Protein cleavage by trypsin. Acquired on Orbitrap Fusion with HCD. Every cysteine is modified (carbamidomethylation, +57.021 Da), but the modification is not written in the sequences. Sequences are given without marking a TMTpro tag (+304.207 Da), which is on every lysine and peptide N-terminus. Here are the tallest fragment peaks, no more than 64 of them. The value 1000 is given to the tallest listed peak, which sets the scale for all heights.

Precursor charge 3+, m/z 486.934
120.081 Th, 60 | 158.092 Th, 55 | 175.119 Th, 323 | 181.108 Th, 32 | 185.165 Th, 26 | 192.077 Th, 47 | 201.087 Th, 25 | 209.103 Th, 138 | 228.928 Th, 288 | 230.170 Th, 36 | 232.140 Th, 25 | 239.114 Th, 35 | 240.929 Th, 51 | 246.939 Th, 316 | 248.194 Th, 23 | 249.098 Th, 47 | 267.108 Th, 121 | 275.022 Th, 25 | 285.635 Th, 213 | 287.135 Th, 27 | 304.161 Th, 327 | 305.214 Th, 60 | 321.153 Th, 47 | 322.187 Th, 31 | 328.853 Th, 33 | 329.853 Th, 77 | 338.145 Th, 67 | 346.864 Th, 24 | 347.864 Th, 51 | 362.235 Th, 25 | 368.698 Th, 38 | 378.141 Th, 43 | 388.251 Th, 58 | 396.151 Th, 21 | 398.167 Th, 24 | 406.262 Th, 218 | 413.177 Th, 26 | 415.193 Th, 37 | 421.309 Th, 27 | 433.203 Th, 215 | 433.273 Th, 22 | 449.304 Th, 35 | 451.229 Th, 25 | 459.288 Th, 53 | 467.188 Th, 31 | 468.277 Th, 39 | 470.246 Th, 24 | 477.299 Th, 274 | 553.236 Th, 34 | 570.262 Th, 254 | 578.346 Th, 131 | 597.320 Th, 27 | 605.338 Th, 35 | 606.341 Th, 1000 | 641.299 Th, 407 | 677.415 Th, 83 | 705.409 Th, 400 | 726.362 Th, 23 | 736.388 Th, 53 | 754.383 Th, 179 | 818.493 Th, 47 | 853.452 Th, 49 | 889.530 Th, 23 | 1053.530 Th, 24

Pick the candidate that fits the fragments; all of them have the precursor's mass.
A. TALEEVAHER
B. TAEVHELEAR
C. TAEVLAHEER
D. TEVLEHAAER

(C)

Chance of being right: 99%
Fragment assignments: y1-NH3 at 158.092; y1 at 175.119; internal AH-CO at 181.108; internal AE at 201.087; internal AH at 209.103; internal HE-CO at 239.114; internal HE-H2O at 249.098; internal HE at 267.108; y4++ at 285.635; y2-NH3 at 287.135; y2 at 304.161; intact tag at 305.214; y5++ at 321.153; internal LAH at 322.187; internal AHE at 338.145; internal HEE-H2O at 378.141; internal HEE at 396.151; b1 at 406.262; y3-H2O at 415.193; y3 at 433.203; a2 at 449.304; internal LAHE at 451.229; b2-H2O at 459.288; internal AHEE at 467.188; b2 at 477.299; y4-NH3 at 553.236; y4 at 570.262; a3 at 578.346; b3 at 606.341; y5 at 641.299; a4 at 677.415; b4 at 705.409; y6 at 754.383; b5 at 818.493; y7 at 853.452; b6 at 889.530; y9 at 1053.530